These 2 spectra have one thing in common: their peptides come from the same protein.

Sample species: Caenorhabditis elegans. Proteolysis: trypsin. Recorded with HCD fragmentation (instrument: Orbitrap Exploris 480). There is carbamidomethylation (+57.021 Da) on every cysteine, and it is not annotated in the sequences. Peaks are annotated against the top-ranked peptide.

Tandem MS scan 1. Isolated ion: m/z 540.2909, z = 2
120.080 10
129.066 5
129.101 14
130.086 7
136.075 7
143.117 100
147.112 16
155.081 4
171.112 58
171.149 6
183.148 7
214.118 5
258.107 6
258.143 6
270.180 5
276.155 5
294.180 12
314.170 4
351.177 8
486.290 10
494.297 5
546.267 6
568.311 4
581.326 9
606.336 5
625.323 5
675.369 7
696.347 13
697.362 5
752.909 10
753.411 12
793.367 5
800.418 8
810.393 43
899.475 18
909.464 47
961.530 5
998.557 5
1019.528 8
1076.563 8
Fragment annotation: 120.080 imm(F); 129.101 y1-H2O; 130.086 y1-NH3; 143.117 a2; 147.112 y1; 171.112 b2; 214.118 int(VN); 270.180 b3; 294.180 y2; 494.297 y4; 581.326 y5; 696.347 y6; 793.367 y7-NH3; 810.393 y7; 909.464 y8
Interpretation: AVVNDSSIFK, 0.99

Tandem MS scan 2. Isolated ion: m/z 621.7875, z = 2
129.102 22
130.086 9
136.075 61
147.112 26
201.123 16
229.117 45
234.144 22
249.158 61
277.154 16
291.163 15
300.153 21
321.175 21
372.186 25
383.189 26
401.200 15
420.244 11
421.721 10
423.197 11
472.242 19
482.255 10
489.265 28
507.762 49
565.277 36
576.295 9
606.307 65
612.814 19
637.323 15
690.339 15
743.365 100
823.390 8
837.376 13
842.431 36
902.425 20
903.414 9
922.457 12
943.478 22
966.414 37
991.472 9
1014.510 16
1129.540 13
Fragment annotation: 129.102 y1-H2O; 130.086 y1-NH3; 136.075 imm(Y); 147.112 y1; 249.158 a2; 277.154 b2; 291.163 y3; 472.242 y5-NH3; 489.265 y5; 576.295 y6; 690.339 y7; 837.376 y8; 966.414 y9
Interpretation: YLEM(ox)NSPTSGK, 0.99

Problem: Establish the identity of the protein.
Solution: Cullin-5 (cul-5, Q23639).

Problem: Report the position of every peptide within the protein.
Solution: YLEMNSPTSGK (233-243), AVVNDSSIFK (358-367).

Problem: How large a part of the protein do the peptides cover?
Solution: Together they cover 21 out of 765 residues (3%).